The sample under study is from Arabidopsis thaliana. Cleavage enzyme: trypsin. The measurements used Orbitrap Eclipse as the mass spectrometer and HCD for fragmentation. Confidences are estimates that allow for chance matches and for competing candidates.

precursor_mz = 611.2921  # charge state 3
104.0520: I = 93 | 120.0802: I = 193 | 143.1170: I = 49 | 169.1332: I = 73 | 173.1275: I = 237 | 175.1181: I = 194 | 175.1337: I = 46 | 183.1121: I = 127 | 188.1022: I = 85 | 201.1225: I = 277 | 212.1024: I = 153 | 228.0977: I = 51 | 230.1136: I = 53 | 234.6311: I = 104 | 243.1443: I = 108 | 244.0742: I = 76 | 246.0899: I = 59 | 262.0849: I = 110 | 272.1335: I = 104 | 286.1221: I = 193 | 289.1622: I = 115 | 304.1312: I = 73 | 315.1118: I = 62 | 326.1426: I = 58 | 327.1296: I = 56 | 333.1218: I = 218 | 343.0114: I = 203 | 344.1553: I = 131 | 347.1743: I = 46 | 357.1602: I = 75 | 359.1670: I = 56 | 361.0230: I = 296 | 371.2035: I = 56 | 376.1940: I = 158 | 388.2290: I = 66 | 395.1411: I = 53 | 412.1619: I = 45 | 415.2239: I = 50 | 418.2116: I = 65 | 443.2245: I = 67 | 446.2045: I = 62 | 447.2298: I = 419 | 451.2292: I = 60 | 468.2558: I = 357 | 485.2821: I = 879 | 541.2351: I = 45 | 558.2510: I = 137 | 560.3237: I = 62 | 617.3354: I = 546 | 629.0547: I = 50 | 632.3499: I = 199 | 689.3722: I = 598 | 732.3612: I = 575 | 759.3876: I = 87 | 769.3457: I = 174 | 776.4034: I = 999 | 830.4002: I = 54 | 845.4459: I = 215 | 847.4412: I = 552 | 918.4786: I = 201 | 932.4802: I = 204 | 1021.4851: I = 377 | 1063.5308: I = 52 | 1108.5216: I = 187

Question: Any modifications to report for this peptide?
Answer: No, there is none to report.

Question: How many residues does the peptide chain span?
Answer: 17 residues in total.

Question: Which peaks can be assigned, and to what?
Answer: 175.1181 [y1 +R]; 289.1622 [y2 +N]; 376.1940 [y3 +S]; 447.2298 [y4 +A]; 617.3354 [y6 +GL]; 732.3612 [y7 +D]; 845.4459 [y8 +L]; 932.4802 [y9 +S]; 344.1553 [b3 +NTQ]; 443.2245 [b4 +V]; 558.2510 [b5 +D]; 769.3457 [b7 +PN]; 272.1335 [y2-NH3]; 359.1670 [y3-NH3]; 326.1426 [b3-H2O]; 327.1296 [b3-NH3]; 188.1022 [a2]; 315.1118 [NMS-H2O internal]; 333.1218 [NMS internal]; 446.2045 [NMSL internal]; 104.0520 [immonium M]

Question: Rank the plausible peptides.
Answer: NTQVDPNMSLDGLASNR - firm, 99%

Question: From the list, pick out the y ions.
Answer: y1, y2, y3, y4, y6, y7, y8 and y9.